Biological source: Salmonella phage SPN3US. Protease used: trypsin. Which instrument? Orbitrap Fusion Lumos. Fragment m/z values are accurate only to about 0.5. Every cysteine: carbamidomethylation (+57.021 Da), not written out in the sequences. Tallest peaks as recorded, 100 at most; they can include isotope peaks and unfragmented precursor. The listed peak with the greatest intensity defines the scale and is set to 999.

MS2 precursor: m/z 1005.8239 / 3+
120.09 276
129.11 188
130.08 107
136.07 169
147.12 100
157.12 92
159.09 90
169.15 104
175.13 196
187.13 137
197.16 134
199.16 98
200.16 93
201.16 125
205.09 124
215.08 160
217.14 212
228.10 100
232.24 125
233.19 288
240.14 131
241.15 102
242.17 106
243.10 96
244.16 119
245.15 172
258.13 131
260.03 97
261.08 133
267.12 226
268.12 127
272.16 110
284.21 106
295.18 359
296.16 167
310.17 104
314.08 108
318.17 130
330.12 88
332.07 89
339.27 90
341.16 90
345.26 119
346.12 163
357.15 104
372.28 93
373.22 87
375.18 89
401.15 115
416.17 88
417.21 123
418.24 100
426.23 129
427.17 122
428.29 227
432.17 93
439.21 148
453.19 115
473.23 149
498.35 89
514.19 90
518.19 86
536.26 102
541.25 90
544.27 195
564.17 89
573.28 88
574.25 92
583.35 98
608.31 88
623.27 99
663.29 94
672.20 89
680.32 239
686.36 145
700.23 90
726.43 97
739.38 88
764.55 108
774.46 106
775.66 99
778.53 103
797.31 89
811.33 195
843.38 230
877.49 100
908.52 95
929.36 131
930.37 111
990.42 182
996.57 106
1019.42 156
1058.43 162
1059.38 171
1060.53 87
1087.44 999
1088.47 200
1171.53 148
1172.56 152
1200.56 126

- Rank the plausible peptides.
  FGSTLGHYGVGYGPYMQLPFYGSFTLR
How sure: 0.99

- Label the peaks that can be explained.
  136.07  imm. Y
175.13  y1
205.09  b2
432.17  b8(2+)
536.26  y4
623.27  y5
663.29  y6-NH3
680.32  y6
700.23  b7
843.38  y7
908.52  b17(2+)
990.42  y8
1019.42  b10
1058.43  b11-H2O
1087.44  y9
1088.47  y9+i
1200.56  y10

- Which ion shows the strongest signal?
  The peak at m/z 1087.44 is the ion y9, which here means the last 9 residues (PFYGSFTLR), charge 1+.

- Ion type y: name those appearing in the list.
  y1, y4, y5, y6, y7, y8, y9 and y10.